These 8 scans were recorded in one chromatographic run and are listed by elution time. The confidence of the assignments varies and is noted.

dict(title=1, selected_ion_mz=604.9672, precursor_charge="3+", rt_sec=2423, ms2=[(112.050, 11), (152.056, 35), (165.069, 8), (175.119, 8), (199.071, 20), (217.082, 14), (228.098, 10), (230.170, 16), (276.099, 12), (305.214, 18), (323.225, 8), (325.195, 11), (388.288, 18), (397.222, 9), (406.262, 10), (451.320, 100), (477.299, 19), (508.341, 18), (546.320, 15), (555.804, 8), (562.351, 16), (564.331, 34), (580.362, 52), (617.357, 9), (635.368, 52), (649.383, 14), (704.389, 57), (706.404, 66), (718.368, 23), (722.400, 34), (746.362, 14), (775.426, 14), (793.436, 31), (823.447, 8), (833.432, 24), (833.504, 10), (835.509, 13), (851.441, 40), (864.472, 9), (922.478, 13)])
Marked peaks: int(SE-H2O) at 199.071 | int(SE) at 217.082 | cleaved tag at 305.214 | y3-H3PO4++ at 325.195 | y5-H3PO4++ at 397.222 | b1 at 406.262 | y1 at 451.320 | b2 at 477.299 | b3-H2O at 546.320 | y2-H2O at 562.351 | b3 at 564.331 | y2 at 580.362 | b4-H2O at 617.357 | b4 at 635.368 | y3-H3PO4 at 649.383 | b5-H2O at 704.389 | y4-H3PO4 at 706.404 | b5 at 722.400 | y5-H3PO4 at 793.436 | a6 at 823.447 | b6-H2O at 833.432 | b6 at 851.441 | y6-H3PO4 at 864.472 | b7 at 922.478
Top candidate: [TMTpro]-TASASEASGS[Phospho]EK[TMTpro] (high)
Mass error: -0.1 ppm | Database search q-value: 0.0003 | From protein: Scavenger receptor class F member 2 (Scarf2, P59222)

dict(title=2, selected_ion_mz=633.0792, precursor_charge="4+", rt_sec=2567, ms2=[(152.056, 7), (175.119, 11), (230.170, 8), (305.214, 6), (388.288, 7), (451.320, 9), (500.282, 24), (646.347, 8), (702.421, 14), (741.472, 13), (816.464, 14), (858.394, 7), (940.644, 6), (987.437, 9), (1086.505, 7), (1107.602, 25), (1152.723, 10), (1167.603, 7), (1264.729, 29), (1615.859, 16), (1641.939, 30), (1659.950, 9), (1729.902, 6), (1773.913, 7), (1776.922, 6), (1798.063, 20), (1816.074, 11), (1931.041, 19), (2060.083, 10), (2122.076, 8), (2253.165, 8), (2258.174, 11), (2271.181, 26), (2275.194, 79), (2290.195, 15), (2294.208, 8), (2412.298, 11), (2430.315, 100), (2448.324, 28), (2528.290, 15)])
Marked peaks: y1 at 175.119 | cleaved tag at 305.214 | y4 at 500.282 | b4-H3PO4 at 702.421 | b5-H3PO4 at 816.464 | y7 at 858.394 | y8 at 987.437 | y9 at 1086.505 | y11 at 1615.859 | y12 at 1729.902
Top candidate: [TMTpro]-RTAS[Phospho]NPK[TMTpro]VENEDEPVR (low) or [TMTpro]-RT[Phospho]ASNPK[TMTpro]VENEDEPVR (very low)
From protein: Isoform 2 of Phosphatidylinositol 4-kinase beta (Pi4kb, Q8BKC8-2)

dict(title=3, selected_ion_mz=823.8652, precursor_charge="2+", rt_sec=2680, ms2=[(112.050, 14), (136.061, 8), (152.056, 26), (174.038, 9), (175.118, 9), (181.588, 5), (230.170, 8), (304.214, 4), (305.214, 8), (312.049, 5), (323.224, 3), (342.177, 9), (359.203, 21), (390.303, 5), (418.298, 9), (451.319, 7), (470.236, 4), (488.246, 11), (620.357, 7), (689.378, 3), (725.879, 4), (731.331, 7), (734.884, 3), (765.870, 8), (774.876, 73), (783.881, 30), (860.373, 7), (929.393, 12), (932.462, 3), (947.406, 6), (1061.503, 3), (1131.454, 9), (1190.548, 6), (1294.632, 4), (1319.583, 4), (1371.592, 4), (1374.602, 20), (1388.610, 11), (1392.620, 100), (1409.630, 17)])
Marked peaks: y1 at 175.118 | cleaved tag at 305.214 | y3-NH3 at 342.177 | y3 at 359.203 | a1 at 390.303 | b1 at 418.298 | y4-H2O at 470.236 | y4 at 488.246 | b3 at 620.357 | b4-H3PO4 at 689.378 | y6 at 731.331 | precursor-H3PO4++ at 774.876 | y7 at 860.373 | y8-H3PO4 at 929.393 | b6-H3PO4 at 932.462 | b7-H3PO4 at 1061.503 | y10-H3PO4 at 1131.454 | b8-H3PO4 at 1190.548
Top candidate: [TMTpro]-LSDS[Phospho]ENEEPSR (fairly high)
Mass error: +0.1 ppm | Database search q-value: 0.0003 | From protein: E3 ubiquitin-protein ligase RNF169 (Rnf169, E9Q7F2)

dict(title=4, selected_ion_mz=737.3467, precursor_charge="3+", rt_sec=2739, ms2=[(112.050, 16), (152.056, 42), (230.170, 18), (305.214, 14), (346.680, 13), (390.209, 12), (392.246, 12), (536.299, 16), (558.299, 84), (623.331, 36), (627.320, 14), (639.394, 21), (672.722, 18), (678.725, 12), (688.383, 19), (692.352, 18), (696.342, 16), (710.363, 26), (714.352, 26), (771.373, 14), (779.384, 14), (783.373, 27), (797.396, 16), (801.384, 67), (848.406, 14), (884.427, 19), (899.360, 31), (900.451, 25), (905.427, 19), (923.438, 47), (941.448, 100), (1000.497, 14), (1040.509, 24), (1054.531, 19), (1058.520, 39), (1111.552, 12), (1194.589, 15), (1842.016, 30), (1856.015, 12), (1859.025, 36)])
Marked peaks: cleaved tag at 305.214 | y3 at 390.209 | b1 at 392.246 | b3 at 536.299 | y5 at 558.299 | b4 at 623.331 | y6-H3PO4 at 627.320 | b5-H2O at 692.352 | b5 at 710.363 | y7-H3PO4 at 714.352 | b6-H2O at 779.384 | b6 at 797.396 | y8-H3PO4 at 801.384 | b7 at 884.427 | y8 at 899.360 | y9-H3PO4 at 900.451 | b8-H2O at 923.438 | b8 at 941.448 | b9 at 1054.531 | y11-H3PO4 at 1058.520 | b10 at 1111.552 | b11-H2O at 1194.589
Top candidate: [TMTpro]-SSGSSSSGLGTVSSS[Phospho]PASQR (high)
Mass error: -0.1 ppm | From protein: Histone lysine demethylase PHF8 (Phf8, Q80TJ7)

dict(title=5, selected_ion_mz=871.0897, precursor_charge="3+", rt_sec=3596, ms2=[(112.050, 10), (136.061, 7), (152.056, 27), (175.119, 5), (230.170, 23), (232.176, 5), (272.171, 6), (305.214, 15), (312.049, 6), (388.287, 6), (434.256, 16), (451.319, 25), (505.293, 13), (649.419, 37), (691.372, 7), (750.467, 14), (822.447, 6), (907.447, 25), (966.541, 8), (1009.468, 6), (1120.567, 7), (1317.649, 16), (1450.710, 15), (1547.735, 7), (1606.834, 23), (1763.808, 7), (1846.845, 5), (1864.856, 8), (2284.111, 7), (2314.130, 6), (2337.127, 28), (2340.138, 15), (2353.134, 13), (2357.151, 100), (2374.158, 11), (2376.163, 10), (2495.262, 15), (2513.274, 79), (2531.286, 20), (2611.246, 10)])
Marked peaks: cleaved tag at 305.214 | b1 at 434.256 | y1 at 451.319 | b2 at 505.293 | y3 at 649.419 | b3 at 691.372 | y4 at 750.467 | b5 at 907.447 | y6 at 966.541 | b7 at 1120.567 | b9-H3PO4 at 1317.649 | b11-H3PO4 at 1547.735 | y12-H3PO4 at 1606.834 | b13-H3PO4 at 1763.808 | b14-H3PO4 at 1864.856 | precursor at 2611.246
Top candidate: [TMTpro]-EAWTDGRQS[Phospho]TESETPTK[TMTpro] (medium) or [TMTpro]-EAWTDGRQST[Phospho]ESETPTK[TMTpro] (very low)
From protein: GRB2-associated-binding protein 1 (Gab1, Q9QYY0)

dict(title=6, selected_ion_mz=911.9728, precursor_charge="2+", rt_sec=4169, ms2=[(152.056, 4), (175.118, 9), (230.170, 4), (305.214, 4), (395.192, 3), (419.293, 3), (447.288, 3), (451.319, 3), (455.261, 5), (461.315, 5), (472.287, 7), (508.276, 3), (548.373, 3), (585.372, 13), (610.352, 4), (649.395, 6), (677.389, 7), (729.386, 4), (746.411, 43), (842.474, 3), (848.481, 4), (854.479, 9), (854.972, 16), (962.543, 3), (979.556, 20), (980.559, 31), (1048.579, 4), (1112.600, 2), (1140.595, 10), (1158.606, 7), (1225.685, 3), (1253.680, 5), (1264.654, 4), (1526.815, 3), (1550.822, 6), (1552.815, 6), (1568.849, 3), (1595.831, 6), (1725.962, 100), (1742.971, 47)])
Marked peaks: y1 at 175.118 | cleaved tag at 305.214 | int(PPAE) at 395.192 | y4-NH3 at 455.261 | b1 at 461.315 | y4 at 472.287 | int(PPAEL) at 508.276 | y5 at 585.372 | a3 at 649.395 | b3 at 677.389 | b4-H3PO4 at 746.411 | y9 at 979.556 | y10-H3PO4 at 1048.579 | b8-H3PO4 at 1140.595 | b9-H3PO4 at 1253.680 | y12-H3PO4 at 1264.654
Top candidate: [TMTpro]-RSES[Phospho]PPAELPSLR (high)
Mass error: -0.0 ppm | From protein: E3 ubiquitin-protein ligase TRIP12 (Trip12, G5E870)

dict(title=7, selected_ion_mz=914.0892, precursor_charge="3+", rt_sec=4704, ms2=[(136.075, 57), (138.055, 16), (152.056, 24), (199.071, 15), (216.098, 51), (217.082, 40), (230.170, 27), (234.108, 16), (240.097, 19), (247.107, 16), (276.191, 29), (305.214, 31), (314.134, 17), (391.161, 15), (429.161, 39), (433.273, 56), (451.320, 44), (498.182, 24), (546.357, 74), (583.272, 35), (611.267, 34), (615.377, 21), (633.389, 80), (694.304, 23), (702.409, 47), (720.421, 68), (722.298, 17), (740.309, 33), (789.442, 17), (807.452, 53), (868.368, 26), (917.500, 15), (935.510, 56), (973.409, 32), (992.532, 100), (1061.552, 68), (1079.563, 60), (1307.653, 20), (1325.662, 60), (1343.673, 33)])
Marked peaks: immonium Y at 136.075 | y2-H2O at 216.098 | y2-NH3 at 217.082 | y2 at 234.108 | cleaved tag at 305.214 | int(PTD) at 314.134 | int(PTDD) at 429.161 | b1 at 433.273 | b2 at 546.357 | b3-H2O at 615.377 | b3 at 633.389 | b4-H2O at 702.409 | b4 at 720.421 | b5-H2O at 789.442 | b5 at 807.452 | b6-H2O at 917.500 | b6 at 935.510 | y9-H3PO4 at 973.409 | b7 at 992.532 | b8-H2O at 1061.552 | b8 at 1079.563 | b10-H2O at 1325.662 | b10 at 1343.673
Top candidate: [TMTpro]-QLSSSQGSYTVVQPTDDS[Phospho]LEQS (fairly high) or [TMTpro]-QLSSSQGSYTVVQPT[Phospho]DDSLEQS (very low)
Mass error: +0.3 ppm | From protein: FERM domain-containing protein 8 (Frmd8, Q3UFK8)

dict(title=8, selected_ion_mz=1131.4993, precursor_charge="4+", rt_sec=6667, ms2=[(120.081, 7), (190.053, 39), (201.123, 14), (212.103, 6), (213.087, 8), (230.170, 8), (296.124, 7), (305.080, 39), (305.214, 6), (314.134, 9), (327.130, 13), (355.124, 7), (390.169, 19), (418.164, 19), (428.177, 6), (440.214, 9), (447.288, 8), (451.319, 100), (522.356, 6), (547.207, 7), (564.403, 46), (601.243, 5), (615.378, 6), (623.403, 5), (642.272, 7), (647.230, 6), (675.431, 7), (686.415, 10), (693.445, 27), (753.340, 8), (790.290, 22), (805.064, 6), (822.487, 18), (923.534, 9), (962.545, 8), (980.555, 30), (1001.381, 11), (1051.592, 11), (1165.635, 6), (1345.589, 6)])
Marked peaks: immonium F at 120.081 | b1 at 190.053 | int(SL) at 201.123 | int(NP) at 212.103 | int(DP) at 213.087 | int(PTD-H2O) at 296.124 | b2 at 305.080 | cleaved tag at 305.214 | int(PTD) at 314.134 | int(PDN) at 327.130 | a3 at 390.169 | b3 at 418.164 | int(NPTD) at 428.177 | int(PDNL) at 440.214 | y1 at 451.319 | b4 at 547.207 | y2 at 564.403 | y3-H2O at 675.431 | y3 at 693.445 | b6 at 790.290 | y4 at 822.487 | y5 at 923.534 | y6-H2O at 962.545 | y6 at 980.555 | b8-H2O at 1001.381 | y7 at 1051.592 | y8 at 1165.635 | b11 at 1345.589
Top candidate: [Acetyl]-M[Oxidation]DIENEQTLNVNPTDPDNLS[Phospho]DSLFSGDEENAGTEEIK[TMTpro] (very low) or [Acetyl]-M[Oxidation]DIENEQTLNVNPTDPDNLSDS[Phospho]LFSGDEENAGTEEIK[TMTpro] (very low) or [Acetyl]-M[Oxidation]DIENEQTLNVNPTDPDNLSDSLFS[Phospho]GDEENAGTEEIK[TMTpro] (very low) or [Acetyl]-M[Oxidation]DIENEQTLNVNPT[Phospho]DPDNLSDSLFSGDEENAGTEEIK[TMTpro] (very low)
From protein: Programmed cell death protein 4 (Pdcd4, Q61823)

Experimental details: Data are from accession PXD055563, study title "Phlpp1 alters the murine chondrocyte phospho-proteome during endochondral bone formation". The sample under study is from Mus musculus. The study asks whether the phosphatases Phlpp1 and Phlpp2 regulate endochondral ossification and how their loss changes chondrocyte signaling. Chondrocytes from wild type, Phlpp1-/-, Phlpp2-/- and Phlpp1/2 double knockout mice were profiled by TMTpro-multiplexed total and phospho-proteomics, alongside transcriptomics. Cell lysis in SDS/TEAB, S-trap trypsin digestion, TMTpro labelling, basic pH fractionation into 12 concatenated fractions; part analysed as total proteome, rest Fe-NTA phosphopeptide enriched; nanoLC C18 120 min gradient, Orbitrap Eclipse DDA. Experimental condition: material: chondrocytes; extract: phosphopeptide enriched (Fe-NTA); fraction: 02. Enzyme: trypsin.